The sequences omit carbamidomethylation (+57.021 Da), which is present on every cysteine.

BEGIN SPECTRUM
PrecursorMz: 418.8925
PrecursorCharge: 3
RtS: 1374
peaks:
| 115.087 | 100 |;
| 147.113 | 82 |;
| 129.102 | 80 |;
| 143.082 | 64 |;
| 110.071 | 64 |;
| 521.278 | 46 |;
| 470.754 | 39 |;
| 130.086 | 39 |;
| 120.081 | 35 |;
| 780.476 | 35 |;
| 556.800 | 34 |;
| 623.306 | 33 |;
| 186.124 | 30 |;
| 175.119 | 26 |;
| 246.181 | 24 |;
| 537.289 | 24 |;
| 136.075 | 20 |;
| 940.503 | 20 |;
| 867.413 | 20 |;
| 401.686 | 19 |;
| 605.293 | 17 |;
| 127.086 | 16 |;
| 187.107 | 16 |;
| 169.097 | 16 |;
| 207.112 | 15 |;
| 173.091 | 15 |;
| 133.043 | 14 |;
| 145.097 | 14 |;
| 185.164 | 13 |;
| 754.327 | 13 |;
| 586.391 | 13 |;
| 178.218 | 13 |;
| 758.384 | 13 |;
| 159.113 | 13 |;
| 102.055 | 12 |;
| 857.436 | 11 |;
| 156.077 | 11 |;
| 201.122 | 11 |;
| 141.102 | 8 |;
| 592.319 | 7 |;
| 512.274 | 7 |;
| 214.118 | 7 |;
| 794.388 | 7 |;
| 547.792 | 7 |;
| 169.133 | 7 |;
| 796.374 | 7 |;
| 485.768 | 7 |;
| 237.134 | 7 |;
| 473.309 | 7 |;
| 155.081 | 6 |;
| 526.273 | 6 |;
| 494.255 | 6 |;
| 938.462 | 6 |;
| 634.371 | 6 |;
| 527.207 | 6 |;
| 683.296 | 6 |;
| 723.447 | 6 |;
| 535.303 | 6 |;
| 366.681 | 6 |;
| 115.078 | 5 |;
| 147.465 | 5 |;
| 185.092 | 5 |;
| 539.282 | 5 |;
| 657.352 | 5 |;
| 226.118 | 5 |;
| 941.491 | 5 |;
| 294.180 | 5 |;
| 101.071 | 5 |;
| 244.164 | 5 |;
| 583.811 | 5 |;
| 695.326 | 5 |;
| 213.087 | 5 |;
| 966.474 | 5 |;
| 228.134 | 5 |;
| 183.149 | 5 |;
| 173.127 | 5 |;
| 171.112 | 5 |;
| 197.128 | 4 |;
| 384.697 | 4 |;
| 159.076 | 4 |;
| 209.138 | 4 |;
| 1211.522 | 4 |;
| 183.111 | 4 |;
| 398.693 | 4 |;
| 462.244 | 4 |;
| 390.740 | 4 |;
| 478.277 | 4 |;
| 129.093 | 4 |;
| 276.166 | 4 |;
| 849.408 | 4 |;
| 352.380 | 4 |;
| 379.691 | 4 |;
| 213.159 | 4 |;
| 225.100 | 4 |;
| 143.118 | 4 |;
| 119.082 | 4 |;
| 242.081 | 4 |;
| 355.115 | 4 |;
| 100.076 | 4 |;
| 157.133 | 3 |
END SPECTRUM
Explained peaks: y1 +K 147.113 | y2 +V 246.181 | y4 +NL 473.309 | y5 +I 586.391 | y6 +H 723.447 | y7 +G 780.476 | y7++ 390.740 | y8 +C 940.503 | y8++ 470.754 | y9++ +T 521.278 | y10++ +A 556.800 | y11++ +A 592.319 | b2 +AA 143.082 | b3 +A 214.118 | y1-H2O 129.102 | y1-NH3 130.086 | y2-NH3++ 115.078 | y8-NH3++ 462.244 | y9-H2O++ 512.274 | y10-H2O++ 547.792 | a2 115.087 | a3 186.124 | internal-AT-CO 145.097 | internal-AT-H2O 155.081 | internal-AT 173.091 | internal-LV-CO 185.164 | internal-LV 213.159 | internal-IN 228.134 | internal-CGH 355.115 | internal-HINL 478.277 | imm(H) 110.071 | imm(C(cam)) 133.043 | y8 iso1 941.491
Suggested sequence: AAATCGHINLVK
Match probability: 99%
Chemical formula: C53H91N17O16S | Calculated monoisotopic mass: 1253.6550 Da | Precursor error: +0.5 ppm | Share of listed intensity explained: 58% | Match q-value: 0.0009 | Observed mass: 1253.656 Da | Cleavage: one end was not made by the enzyme | Residues whose order the peaks leave open: N9-L10

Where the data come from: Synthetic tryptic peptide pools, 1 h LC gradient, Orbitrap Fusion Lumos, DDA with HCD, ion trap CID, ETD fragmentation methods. Experimental condition: run type: standard; material: synthetic tryptic peptide pool. Fragmentation mode: HCD. Source: synthetic peptides.